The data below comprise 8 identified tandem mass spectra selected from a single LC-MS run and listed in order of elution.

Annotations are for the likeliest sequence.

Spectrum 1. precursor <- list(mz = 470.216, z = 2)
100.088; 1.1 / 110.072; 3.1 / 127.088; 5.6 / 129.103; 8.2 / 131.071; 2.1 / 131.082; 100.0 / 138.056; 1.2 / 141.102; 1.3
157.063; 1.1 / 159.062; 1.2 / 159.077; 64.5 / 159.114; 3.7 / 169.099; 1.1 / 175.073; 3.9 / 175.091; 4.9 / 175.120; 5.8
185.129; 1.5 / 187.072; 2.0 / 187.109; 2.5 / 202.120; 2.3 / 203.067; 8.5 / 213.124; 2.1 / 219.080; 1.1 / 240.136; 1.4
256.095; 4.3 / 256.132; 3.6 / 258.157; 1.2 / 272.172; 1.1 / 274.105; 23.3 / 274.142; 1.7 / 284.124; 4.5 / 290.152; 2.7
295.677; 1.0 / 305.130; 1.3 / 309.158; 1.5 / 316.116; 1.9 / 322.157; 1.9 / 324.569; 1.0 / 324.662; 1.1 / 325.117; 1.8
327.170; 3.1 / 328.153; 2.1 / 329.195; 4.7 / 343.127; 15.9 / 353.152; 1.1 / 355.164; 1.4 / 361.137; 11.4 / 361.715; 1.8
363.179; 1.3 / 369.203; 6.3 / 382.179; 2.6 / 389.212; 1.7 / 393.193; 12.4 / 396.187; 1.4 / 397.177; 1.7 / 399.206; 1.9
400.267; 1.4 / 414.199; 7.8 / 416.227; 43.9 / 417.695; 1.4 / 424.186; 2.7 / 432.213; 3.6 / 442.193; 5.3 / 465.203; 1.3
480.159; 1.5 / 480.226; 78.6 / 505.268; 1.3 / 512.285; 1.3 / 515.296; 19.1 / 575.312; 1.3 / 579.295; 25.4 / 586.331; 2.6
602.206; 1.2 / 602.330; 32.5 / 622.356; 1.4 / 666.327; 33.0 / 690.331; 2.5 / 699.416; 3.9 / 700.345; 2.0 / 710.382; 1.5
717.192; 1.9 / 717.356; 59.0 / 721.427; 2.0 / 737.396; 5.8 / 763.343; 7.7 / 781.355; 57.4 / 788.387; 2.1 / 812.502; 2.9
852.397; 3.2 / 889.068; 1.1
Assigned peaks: 175.120 -> y1, 322.157 -> y2, 393.193 -> y3, 480.226 -> y4, 579.295 -> y5, 290.152 -> y5(2+), 666.327 -> y6, 781.355 -> y7, 852.397 -> y8, 159.077 -> b2, 274.105 -> b3, 361.137 -> b4, 258.157 -> y2-CH4SO, 305.130 -> y2-NH3, 329.195 -> y3-CH4SO, 416.227 -> y4-CH4SO, 602.330 -> y6-CH4SO, 324.662 -> y6-H2O(2+), 717.356 -> y7-CH4SO, 763.343 -> y7-H2O, 382.179 -> y7-H2O(2+), 417.695 -> y8-H2O(2+), 256.095 -> b3-H2O, 343.127 -> b4-H2O, 442.193 -> b5-H2O, 131.082 -> a2, 159.114 -> int. SV-CO, 169.099 -> int. SV-H2O, 175.073 -> int. DS-CO, 187.072 -> int. AD, 187.109 -> int. SV, 203.067 -> int. DS, 219.080 -> int. AM[Oxidation], 256.132 -> int. SVS-H2O, 274.142 -> int. SVS
Putative IDs:
* SADSVSAM[Oxidation]R (prob. 99%)
Likely interfering peptide: KLLADKPR/2 at m/z 470.80, with 272.172 -> y2, 400.267 -> y3, 515.296 -> y4, 586.331 -> y5, 699.416 -> y6, 812.502 -> y7

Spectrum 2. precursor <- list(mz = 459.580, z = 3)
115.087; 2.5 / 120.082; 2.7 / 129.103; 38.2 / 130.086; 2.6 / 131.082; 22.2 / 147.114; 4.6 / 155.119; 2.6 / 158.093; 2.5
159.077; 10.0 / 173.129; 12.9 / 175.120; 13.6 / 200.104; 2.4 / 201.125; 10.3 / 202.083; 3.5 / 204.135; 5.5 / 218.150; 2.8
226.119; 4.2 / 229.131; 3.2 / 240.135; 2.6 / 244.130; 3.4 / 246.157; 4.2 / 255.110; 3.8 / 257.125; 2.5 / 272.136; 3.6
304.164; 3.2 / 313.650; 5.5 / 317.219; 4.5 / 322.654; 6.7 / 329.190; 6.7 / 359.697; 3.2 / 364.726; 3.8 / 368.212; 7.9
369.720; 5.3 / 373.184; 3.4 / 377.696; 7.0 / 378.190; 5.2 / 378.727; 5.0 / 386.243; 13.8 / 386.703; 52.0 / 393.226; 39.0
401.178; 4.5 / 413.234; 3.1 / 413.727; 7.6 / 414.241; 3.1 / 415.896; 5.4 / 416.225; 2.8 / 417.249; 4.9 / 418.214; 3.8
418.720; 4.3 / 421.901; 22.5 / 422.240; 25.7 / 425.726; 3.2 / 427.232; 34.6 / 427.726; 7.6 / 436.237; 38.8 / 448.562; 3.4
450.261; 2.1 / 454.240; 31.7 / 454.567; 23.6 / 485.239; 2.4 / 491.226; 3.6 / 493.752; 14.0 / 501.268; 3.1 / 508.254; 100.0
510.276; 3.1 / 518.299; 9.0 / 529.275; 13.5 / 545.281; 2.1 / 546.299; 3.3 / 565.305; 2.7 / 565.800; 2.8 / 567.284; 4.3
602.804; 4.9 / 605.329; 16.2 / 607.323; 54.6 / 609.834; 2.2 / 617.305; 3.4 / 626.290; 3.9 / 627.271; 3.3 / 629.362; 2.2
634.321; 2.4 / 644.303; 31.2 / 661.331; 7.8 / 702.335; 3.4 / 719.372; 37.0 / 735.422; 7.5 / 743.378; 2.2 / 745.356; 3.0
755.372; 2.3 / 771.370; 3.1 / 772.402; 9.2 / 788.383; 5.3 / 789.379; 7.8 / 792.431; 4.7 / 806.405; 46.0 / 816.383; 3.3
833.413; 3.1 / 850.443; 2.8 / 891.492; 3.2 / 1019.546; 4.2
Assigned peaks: 147.114 -> y1, 218.150 -> y2, 386.243 -> y4, 501.268 -> y5, 629.362 -> y6, 792.431 -> y7, 891.492 -> y8, 1019.546 -> y10, 510.276 -> y10(2+), 609.834 -> y12(2+), 159.077 -> b2, 129.103 -> y1-H2O, 130.086 -> y1-NH3, 201.125 -> y2-NH3, 565.305 -> y11-H2O(2+), 565.800 -> y11-NH3(2+), 567.284 -> b7-H2O, 131.082 -> a2
Putative IDs:
* SAAQGAVYKDPAAK (prob. 90%)

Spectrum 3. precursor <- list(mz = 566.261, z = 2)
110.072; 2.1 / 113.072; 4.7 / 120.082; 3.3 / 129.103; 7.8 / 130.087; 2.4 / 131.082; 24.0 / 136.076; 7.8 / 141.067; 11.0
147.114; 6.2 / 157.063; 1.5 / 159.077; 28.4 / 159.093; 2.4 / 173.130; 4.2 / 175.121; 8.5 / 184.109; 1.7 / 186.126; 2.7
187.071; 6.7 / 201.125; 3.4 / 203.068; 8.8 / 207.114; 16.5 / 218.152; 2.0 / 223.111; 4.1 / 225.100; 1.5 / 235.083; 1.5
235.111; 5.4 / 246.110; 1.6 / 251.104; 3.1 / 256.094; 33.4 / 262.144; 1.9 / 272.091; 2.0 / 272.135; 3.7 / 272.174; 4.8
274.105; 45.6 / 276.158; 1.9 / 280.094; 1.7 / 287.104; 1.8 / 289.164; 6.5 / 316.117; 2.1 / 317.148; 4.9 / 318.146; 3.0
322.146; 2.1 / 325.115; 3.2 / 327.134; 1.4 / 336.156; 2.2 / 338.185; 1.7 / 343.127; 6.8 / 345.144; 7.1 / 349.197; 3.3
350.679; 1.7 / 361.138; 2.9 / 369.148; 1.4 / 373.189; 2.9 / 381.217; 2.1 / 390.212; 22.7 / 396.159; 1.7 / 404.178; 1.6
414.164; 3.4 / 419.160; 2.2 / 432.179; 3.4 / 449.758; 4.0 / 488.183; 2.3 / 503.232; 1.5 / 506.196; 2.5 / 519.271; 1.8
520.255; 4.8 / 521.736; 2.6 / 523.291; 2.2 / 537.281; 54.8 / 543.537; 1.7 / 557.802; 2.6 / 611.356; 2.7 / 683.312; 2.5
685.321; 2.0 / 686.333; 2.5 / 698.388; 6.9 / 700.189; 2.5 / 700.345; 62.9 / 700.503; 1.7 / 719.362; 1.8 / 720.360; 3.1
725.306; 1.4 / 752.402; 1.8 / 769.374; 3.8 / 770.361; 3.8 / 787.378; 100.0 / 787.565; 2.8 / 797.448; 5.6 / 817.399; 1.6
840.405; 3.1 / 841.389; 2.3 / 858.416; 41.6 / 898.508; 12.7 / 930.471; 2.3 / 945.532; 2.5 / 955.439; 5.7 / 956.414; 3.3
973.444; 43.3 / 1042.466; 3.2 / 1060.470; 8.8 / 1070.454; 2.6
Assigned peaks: 175.121 -> y1, 289.164 -> y2, 390.212 -> y3, 537.281 -> y4, 700.345 -> y5, 350.679 -> y5(2+), 787.378 -> y6, 858.416 -> y7, 973.444 -> y8, 1060.470 -> y9, 159.077 -> b2, 274.105 -> b3, 345.144 -> b4, 432.179 -> b5, 272.135 -> y2-NH3, 373.189 -> y3-NH3, 519.271 -> y4-H2O, 520.255 -> y4-NH3, 769.374 -> y6-H2O, 840.405 -> y7-H2O, 841.389 -> y7-NH3, 955.439 -> y8-H2O, 956.414 -> y8-NH3, 1042.466 -> y9-H2O, 521.736 -> y9-H2O(2+), 141.067 -> b2-H2O, 256.094 -> b3-H2O, 327.134 -> b4-H2O, 414.164 -> b5-H2O, 131.082 -> a2, 246.110 -> a3, 317.148 -> a4, 404.178 -> a5, 187.071 -> int. DA, 203.068 -> int. SD, 223.111 -> int. SY-CO, 251.104 -> int. SY, 361.138 -> int. SDAS, 120.082 -> imm. F, 136.076 -> imm. Y
Putative IDs:
* ASDASYFTNR (prob. 99%)
Likely interfering peptide: SFTVSHIVDK/2 at m/z 566.81, with 147.114 -> y1, 235.111 -> b2, 262.144 -> y2, 336.156 -> b3, 611.356 -> y5, 698.388 -> y6, 898.508 -> y8

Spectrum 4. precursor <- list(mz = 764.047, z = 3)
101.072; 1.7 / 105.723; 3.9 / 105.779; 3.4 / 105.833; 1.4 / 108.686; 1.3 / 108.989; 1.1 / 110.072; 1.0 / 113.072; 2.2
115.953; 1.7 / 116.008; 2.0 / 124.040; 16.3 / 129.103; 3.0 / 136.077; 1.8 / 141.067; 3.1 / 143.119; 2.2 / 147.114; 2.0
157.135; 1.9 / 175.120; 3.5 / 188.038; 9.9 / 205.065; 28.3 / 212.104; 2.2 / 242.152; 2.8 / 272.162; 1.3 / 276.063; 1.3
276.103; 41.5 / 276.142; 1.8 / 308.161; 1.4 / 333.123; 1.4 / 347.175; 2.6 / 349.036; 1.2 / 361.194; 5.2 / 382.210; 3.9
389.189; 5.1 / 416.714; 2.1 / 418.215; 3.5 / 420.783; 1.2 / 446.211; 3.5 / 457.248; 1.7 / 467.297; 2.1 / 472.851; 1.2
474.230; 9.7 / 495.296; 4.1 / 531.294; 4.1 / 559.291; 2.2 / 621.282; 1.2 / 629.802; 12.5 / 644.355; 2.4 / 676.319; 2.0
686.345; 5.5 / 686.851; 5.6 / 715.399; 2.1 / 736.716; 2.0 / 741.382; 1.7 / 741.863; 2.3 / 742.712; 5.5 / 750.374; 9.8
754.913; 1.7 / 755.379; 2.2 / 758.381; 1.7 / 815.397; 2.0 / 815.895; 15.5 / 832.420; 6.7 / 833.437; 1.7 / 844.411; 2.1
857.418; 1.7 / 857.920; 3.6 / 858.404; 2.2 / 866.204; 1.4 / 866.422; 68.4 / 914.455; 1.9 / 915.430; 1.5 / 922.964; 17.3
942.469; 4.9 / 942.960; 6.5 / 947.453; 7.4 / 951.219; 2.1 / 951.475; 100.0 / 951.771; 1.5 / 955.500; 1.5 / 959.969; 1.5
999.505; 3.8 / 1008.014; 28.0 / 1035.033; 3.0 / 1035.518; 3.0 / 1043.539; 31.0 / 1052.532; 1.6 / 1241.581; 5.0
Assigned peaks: 175.120 -> y1, 676.319 -> y5, 832.420 -> y6, 416.714 -> y6(2+), 947.453 -> y7, 474.230 -> y7(2+), 629.802 -> y10(2+), 686.345 -> y11(2+), 750.374 -> y12(2+), 815.895 -> y13(2+), 866.422 -> y14(2+), 922.964 -> y15(2+), 951.475 -> y16(2+), 1008.014 -> y17(2+), 1043.539 -> y18(2+), 205.065 -> b2, 276.103 -> b3, 389.189 -> b4, 446.211 -> b5, 559.291 -> b6, 815.397 -> y6-NH3, 1241.581 -> y10-NH3, 621.282 -> y10-NH3(2+), 741.863 -> y12-NH3(2+), 857.418 -> y14-H2O(2+), 914.455 -> y15-NH3(2+), 942.469 -> y16-H2O(2+), 942.960 -> y16-NH3(2+), 999.505 -> y17-NH3(2+), 141.067 -> b2-CH4SO, 212.104 -> b3-CH4SO, 382.210 -> b5-CH4SO, 495.296 -> b6-CH4SO, 361.194 -> a4, 418.215 -> a5, 742.712 -> prec-CH4SO(3+), 242.152 -> int. QL, 272.162 -> int. GIT, 101.072 -> imm. Q, 110.072 -> imm. H, 136.077 -> imm. Y, 686.851 -> y11(2+) M+1
Putative IDs:
* GM[Oxidation]ALGITMQLPVDDRHNYSR (prob. 99%)

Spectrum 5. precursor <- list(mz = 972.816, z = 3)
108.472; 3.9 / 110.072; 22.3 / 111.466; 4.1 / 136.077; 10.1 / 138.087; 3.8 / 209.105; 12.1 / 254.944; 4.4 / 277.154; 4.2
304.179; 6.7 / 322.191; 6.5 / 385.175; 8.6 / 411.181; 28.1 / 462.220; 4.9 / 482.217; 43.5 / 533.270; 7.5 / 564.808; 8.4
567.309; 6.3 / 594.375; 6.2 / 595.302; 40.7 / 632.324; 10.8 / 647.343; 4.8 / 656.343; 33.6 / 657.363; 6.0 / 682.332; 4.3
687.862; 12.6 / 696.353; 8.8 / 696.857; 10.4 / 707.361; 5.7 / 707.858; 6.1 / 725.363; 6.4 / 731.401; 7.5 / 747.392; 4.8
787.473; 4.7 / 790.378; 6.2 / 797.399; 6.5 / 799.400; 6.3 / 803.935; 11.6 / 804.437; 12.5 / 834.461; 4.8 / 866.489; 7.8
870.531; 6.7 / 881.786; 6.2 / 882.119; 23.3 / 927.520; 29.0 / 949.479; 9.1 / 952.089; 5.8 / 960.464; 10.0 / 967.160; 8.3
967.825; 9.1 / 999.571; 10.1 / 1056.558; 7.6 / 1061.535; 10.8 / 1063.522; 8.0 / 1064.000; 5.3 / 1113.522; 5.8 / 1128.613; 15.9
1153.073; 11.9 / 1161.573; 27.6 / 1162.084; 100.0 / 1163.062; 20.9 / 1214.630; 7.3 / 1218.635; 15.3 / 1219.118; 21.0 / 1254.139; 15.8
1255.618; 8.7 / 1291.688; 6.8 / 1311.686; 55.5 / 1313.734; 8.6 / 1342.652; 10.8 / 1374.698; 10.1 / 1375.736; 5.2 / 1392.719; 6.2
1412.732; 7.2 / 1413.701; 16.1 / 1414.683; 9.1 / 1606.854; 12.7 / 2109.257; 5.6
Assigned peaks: 533.270 -> y5, 790.378 -> y8, 960.464 -> y10, 1061.535 -> y11, 1255.618 -> y13, 1342.652 -> y14, 1413.701 -> y15, 799.400 -> y17(2+), 1063.522 -> y22(2+), 1161.573 -> y24(2+), 881.786 -> y27(3+), 411.181 -> b3, 482.217 -> b4, 595.302 -> b5, 1153.073 -> y24-NH3(2+), 567.309 -> a5, 967.160 -> prec-NH3(3+), 322.191 -> int. HAL, 110.072 -> imm. H
Putative IDs:
* SWHALPVNDALDALASGHTGLAADEAASR (prob. 90%)

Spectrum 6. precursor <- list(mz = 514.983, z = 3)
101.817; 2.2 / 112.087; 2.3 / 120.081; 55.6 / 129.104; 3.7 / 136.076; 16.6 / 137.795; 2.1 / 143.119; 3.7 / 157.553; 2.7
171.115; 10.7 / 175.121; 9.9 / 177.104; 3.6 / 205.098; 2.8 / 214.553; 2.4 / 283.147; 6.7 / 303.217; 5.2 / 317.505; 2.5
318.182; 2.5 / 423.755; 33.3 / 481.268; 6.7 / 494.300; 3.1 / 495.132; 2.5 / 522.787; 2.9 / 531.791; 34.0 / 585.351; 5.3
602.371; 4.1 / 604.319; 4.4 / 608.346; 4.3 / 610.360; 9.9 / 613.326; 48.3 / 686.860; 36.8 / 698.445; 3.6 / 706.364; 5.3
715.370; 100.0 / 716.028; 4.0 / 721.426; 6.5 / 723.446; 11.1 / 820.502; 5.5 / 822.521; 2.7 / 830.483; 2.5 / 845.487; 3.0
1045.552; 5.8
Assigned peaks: 494.300 -> y4, 608.346 -> y5, 721.426 -> y6, 820.502 -> y7, 610.360 -> b6, 723.446 -> b7, 822.521 -> b8, 129.104 -> y1-H2O, 136.076 -> imm. Y
Putative IDs:
* KGVIPDIVINALYK (prob. 90%)

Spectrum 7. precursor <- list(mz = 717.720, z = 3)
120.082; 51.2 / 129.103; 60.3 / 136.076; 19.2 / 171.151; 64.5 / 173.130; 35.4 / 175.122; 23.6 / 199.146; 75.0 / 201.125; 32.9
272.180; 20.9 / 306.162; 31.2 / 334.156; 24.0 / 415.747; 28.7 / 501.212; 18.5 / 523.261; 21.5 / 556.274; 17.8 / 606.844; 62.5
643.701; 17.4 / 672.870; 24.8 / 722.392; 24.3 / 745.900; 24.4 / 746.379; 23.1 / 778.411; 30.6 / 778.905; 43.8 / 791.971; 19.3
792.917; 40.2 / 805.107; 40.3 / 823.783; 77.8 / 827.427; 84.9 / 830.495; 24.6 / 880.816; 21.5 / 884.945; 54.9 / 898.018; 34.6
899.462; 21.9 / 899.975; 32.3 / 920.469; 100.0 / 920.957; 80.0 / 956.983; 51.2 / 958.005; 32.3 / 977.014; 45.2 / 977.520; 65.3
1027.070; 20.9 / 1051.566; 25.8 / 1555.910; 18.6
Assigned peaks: 175.122 -> y1, 830.495 -> y7, 415.747 -> y7(2+), 606.844 -> y11(2+), 745.900 -> y13(2+), 827.427 -> y14(2+), 884.945 -> y15(2+), 920.469 -> y16(2+), 977.014 -> y17(2+), 199.146 -> b2, 171.151 -> a2, 120.082 -> imm. F, 136.076 -> imm. Y, 977.520 -> y17(2+) M+1
Putative IDs:
* VVIADYFMPGLDGVELTRR (prob. 90%)

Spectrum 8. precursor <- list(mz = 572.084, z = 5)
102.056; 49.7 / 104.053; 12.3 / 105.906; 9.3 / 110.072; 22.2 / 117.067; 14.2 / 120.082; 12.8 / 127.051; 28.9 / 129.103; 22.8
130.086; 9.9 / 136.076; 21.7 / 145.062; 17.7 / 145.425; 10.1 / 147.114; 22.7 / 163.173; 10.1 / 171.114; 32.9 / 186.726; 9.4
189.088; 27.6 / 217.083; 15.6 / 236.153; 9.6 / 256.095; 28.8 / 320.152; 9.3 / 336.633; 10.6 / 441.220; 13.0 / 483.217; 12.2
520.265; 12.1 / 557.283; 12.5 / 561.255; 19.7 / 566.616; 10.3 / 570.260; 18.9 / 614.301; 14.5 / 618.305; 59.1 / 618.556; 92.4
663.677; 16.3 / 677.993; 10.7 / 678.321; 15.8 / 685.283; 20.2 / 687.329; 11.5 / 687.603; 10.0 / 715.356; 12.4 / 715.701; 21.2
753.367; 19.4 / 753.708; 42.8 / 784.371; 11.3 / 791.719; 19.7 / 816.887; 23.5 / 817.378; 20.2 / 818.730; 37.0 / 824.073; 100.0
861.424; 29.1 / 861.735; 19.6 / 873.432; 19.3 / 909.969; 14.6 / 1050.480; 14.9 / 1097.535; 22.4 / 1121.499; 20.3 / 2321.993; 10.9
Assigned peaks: 147.114 -> y1, 441.220 -> y3, 570.260 -> y4, 685.283 -> y5, 784.371 -> y6, 1121.499 -> y9, 561.255 -> y9(2+), 816.887 -> y13(2+), 873.432 -> y14(2+), 715.356 -> y18(3+), 753.367 -> y19(3+), 791.719 -> y20(3+), 824.073 -> y21(3+), 171.114 -> b2, 129.103 -> y1-H2O, 130.086 -> y1-NH3, 102.056 -> imm. E, 104.053 -> imm. M, 110.072 -> imm. H, 120.082 -> imm. F, 136.076 -> imm. Y, 753.708 -> y19(3+) M+1
Putative IDs:
* IGSEPDNGVNKLFNHLAHEVDEYMK (prob. 99%)

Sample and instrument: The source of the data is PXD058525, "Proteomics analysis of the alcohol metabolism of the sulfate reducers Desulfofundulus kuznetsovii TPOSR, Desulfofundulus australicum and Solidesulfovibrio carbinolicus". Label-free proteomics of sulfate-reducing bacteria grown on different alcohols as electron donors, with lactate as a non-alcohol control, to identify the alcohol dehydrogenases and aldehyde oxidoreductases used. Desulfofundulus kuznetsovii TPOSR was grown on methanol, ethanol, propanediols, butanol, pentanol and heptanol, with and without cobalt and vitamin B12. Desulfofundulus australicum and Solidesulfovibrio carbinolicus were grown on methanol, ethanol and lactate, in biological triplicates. Proteolytic enzyme: trypsin. Measured on Orbitrap Exploris 480 (HCD).